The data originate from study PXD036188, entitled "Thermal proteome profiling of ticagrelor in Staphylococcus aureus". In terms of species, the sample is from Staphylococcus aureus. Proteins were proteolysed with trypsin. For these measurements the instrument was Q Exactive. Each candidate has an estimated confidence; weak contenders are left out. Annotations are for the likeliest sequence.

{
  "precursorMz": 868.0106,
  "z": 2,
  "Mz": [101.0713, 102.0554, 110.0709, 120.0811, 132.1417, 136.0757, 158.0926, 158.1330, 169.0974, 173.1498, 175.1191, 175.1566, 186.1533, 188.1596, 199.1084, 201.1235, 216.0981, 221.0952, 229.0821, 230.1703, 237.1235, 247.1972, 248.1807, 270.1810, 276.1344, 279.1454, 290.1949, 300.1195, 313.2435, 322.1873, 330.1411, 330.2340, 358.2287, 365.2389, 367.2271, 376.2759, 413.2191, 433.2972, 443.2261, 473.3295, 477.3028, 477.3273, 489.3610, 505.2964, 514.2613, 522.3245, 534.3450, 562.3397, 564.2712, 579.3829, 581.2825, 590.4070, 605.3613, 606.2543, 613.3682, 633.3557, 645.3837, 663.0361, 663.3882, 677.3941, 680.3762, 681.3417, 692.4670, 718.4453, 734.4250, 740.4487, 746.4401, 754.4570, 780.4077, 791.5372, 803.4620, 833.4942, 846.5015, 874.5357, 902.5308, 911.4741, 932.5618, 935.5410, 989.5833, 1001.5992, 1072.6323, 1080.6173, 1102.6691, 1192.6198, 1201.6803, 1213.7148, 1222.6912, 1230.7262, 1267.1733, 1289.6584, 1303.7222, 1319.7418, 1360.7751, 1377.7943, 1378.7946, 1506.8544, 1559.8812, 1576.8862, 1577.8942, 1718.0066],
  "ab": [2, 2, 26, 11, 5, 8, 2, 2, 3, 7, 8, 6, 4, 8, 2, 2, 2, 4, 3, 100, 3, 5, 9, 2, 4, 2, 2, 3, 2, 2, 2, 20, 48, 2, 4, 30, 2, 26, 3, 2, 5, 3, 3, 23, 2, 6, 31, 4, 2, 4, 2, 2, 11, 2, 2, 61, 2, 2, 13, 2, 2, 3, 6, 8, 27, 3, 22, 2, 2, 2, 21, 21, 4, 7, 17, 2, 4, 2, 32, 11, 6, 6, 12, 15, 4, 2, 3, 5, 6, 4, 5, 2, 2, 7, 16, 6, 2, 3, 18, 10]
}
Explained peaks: imm. Q 101.0713, imm. E 102.0554, imm. F 120.0811, tag ion 230.1703, int IGV 270.1810, int FQ 276.1344, a1 330.2340, b1 358.2287, y1 376.2759, y2 433.2972, a2 477.3028, b2 505.2964, y3 534.3450, a3 605.3613, b3 633.3557, y4-18 645.3837, y4 663.3882, a4 718.4453, y5 734.4250, b4 746.4401, b5 803.4620, y6 833.4942, a6 874.5357, b6 902.5308, y7 932.5618, y8 989.5833, b7 1001.5992, b8 1072.6323, y9 1102.6691, b9 1201.6803, y10 1230.7262, y11-17 1360.7751, y11 1377.7943
Hits:
1. (+229.16)-QFQIGVVAETGK(+229.16): very strong
Modified residues: a TMT 6/10/11-plex tag on the N-terminus and a TMT 6/10/11-plex tag on K12 | Monoisotopic mass: 1734.0082 Da | Precursor mass error: -0.9 ppm | Protein: Aerobic glycerol-3-phosphate dehydrogenase (glpD, Q99UH2) | Residues: 74-85